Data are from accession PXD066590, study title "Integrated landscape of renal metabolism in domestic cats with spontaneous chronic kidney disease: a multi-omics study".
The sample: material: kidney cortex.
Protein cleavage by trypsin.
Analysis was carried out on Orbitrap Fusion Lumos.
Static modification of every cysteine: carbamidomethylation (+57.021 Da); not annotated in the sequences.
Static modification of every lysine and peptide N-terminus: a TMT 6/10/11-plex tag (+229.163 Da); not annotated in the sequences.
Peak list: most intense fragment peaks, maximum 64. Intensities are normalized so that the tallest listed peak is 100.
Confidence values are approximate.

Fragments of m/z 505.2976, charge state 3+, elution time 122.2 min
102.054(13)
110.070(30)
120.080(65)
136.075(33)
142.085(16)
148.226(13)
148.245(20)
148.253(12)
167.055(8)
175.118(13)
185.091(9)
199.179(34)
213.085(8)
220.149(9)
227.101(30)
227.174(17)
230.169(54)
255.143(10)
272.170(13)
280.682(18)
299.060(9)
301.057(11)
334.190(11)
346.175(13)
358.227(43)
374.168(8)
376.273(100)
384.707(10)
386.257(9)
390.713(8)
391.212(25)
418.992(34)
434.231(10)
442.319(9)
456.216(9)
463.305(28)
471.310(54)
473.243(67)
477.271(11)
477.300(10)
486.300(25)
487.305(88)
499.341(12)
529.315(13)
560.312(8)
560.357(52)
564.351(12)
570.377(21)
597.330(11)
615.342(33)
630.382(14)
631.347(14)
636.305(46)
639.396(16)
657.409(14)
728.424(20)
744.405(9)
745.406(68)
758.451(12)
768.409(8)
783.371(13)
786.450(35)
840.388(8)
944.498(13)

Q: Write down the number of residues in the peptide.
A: Its length is 11 residues.

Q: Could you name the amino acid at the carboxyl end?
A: Arginine, written R.

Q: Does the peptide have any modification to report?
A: Modifications to report: none.

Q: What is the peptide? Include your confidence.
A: QLVSELETLPR
Match probability: 99%

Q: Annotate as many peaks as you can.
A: 102.05: immonium E; 175.12: y1; 230.17: tag ion; 255.14: y2-NH3; 272.17: y2; 358.23: b1; 471.31: b2; 486.30: y4; 570.38: b3; 597.33: y5-H2O; 615.34: y5; 639.40: b4-H2O; 657.41: b4; 728.42: y6; 758.45: a5; 786.45: b5; 944.50: y8

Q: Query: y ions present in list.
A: y1, y2, y4, y5, y6 and y8.

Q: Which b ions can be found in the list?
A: b1, b2, b3, b4 and b5.

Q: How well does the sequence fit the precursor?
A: Error -0.3 ppm vs. calculated m/z 505.2978.

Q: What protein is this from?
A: Coiled-coil domain-containing protein 22 (CCDC22, A0ABI7W8B4), residues 476 to 486.